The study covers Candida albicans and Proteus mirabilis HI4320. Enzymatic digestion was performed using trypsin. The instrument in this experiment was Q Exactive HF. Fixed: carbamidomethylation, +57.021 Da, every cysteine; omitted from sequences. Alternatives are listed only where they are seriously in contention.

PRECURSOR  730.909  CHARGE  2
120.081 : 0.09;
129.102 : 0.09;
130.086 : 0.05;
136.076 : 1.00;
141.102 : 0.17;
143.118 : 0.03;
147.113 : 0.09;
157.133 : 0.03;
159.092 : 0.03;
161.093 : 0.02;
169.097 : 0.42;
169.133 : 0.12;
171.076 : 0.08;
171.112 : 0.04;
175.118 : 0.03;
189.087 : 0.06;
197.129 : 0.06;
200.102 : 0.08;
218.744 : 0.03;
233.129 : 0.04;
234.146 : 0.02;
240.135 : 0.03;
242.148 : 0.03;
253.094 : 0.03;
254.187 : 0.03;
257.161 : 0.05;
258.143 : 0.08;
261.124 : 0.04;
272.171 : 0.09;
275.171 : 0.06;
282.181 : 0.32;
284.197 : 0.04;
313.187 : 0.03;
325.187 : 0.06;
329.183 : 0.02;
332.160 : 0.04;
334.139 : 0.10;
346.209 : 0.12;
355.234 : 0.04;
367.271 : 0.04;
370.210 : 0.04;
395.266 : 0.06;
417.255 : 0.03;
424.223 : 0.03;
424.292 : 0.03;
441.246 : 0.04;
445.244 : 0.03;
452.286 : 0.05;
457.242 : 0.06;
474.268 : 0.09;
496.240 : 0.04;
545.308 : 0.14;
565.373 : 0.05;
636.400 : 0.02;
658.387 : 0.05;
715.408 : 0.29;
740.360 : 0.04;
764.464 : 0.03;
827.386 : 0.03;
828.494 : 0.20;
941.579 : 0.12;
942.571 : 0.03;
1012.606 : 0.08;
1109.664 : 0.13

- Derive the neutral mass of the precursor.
  First m/z − 1.00728, then × 2: 1459.803 Da.

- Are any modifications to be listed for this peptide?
  No, none.

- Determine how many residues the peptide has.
  Its length is 14 residues.

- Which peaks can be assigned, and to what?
  y1 +K at 147.113 | y2 +Q at 275.171 | y3 +A at 346.209 | y4 +Q at 474.268 | y5 +A at 545.308 | y6 +L at 658.387 | y7 +G at 715.408 | y8 +L at 828.494 | y9 +L at 941.579 | y10 +A at 1012.606 | y11 +P at 1109.664 | b2 +ST at 189.087 | y1-H2O at 129.102 | y1-NH3 at 130.086 | y2-H2O at 257.161 | y2-NH3 at 258.143 | y3-NH3 at 329.183 | y4-NH3 at 457.242 | b2-H2O at 171.076 | b3-H2O at 334.139 | a2 at 161.093 | internal PA-CO at 141.102 | internal LG-CO at 143.118 | internal PA at 169.097 | internal LG at 171.112 | internal AQ at 200.102 | internal YP-CO at 233.129 | internal GLA at 242.148 | internal YP at 261.124 | internal PAL at 282.181 | internal LLG at 284.197 | internal LAQ at 313.187 | internal YPA at 332.160 | internal ALLG at 355.234 | internal GLAQ at 370.210 | internal PALL at 395.266 | internal YPAL at 445.244 | internal PALLG at 452.286 | internal PALLGL at 565.373 | imm(Y) at 136.076

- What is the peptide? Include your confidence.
  STYPALLGLAQAQK
Conf.: 99%

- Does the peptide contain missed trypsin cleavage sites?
  Count: 0.

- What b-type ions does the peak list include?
  b2.